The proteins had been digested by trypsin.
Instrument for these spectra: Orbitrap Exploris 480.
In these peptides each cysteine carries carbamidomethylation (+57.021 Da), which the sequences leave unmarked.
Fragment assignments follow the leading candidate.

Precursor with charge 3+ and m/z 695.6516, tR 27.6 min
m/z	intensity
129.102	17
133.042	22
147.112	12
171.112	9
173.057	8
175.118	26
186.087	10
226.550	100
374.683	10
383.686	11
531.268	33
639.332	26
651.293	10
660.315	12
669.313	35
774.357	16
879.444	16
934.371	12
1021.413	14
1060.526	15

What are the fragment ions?
175.118 [y1 +R], 531.268 [y4 +PCV], 660.315 [y5 +E], 774.357 [y6 +N], 934.371 [y7 +C], 1021.413 [y8 +S], 669.313 [b6], 383.686 [b7 2+ +P], 879.444 [b8 +L], 651.293 [b6-H2O], 374.683 [b7-H2O 2+], 186.087 [internal AN], 133.042 [Imm-C(cam)]

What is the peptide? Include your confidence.
RPCGPTPLANSCNEPCVR
Match confidence: 0.99

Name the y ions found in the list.
y1, y4, y5, y6, y7 and y8.

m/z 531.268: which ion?
Ion: y4. m/z: 531.268. Corresponds to the last 4 residues (PCVR), charge 1+.